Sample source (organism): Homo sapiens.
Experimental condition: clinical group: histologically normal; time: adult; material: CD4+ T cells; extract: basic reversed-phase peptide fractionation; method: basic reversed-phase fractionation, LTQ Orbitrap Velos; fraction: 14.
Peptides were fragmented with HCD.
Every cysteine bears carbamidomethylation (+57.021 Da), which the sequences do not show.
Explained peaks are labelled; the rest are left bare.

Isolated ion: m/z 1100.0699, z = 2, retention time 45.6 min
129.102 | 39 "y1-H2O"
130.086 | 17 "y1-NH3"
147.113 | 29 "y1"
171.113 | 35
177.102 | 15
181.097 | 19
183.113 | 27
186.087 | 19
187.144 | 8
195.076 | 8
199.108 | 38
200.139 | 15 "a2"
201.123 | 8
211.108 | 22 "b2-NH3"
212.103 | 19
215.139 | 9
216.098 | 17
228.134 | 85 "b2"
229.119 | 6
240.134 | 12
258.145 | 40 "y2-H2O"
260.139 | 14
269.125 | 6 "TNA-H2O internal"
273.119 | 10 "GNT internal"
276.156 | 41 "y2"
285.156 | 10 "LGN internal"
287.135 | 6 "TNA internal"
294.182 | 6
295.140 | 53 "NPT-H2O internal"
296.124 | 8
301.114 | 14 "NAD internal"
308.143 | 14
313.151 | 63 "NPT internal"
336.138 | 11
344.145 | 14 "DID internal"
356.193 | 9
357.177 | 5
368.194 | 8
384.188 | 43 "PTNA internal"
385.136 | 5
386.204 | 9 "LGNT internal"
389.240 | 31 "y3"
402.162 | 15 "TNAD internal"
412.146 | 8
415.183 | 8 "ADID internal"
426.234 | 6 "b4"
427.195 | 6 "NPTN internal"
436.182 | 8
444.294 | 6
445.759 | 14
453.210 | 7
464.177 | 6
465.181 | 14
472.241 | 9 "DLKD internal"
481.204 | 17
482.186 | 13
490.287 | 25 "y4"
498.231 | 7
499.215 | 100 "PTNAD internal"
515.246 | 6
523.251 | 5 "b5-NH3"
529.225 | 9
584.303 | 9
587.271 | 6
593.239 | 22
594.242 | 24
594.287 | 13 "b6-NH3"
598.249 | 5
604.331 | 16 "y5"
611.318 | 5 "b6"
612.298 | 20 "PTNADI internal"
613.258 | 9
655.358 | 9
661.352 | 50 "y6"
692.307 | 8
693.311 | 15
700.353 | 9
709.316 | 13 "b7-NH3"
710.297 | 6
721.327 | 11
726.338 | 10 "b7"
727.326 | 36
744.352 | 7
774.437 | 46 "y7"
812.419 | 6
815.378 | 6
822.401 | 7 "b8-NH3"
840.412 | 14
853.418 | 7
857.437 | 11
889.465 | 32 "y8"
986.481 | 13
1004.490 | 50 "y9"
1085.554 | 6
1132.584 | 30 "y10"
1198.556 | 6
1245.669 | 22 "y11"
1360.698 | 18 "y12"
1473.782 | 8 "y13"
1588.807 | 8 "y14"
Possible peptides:
  INPTNADIDLKDDLGNTLEK (confidence 0.99)
Formula: C93H155N25O36
Calculated monoisotopic mass: 2198.1067 Da
Error: +8.4 ppm
Intensity explained: 61%